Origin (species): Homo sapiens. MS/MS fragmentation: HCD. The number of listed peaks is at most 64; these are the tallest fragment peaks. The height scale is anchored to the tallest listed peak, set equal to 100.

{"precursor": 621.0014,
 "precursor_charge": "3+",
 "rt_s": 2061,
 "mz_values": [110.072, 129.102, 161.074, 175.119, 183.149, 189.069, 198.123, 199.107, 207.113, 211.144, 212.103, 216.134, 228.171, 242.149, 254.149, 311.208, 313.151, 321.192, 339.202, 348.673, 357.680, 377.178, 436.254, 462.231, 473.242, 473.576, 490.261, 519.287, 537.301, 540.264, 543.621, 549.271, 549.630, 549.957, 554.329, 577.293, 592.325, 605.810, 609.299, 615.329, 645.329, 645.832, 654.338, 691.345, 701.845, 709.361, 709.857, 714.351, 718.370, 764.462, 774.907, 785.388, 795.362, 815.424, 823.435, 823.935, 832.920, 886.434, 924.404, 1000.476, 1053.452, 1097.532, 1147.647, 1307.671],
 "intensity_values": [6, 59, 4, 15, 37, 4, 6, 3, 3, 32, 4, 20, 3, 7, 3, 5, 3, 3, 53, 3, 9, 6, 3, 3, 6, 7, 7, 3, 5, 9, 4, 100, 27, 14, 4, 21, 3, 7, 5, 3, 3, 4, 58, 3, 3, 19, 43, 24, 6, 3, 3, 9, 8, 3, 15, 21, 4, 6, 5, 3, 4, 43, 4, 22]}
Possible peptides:
#1 SKPLQPLPNTAHSISDR - 0.99
Modified residues: none; Formula: C80H133N25O26; Bond coverage: 14 of 16; Source protein: Ribonuclease P protein subunit p21 (RPP21, Q9H633); Stretches of unproven order: S1-K2, S15-D16
Interpreted peaks: {"549.271": "y10²⁺", "654.338": "y12²⁺", "339.202": "int PLQ", "1097.532": "y10", "709.857": "y13-NH3²⁺", "183.149": "int PL-CO", "211.144": "int PL", "714.351": "y6", "1307.671": "y12", "577.293": "y5", "823.935": "y15²⁺ 13C", "216.134": "b2", "709.361": "y13-H2O²⁺", "175.119": "y1", "823.435": "y15²⁺", "357.680": "y6²⁺", "785.388": "y7", "540.264": "y10-H2O²⁺", "605.810": "y11²⁺", "242.149": "int LQ", "490.261": "y4", "718.370": "y13²⁺", "198.123": "b2-H2O", "110.072": "imm H", "886.434": "y8", "377.178": "y3", "537.301": "b5-NH3", "212.103": "int PN", "1147.647": "b11", "645.832": "y12-H2O²⁺ 13C", "554.329": "b5", "774.907": "y14²⁺", "436.254": "int PLQP", "348.673": "y6-H2O²⁺", "615.329": "p-NH3³⁺", "1000.476": "y9", "645.329": "y12-H2O²⁺", "764.462": "b7", "199.107": "b2-NH3", "313.151": "int PNT"}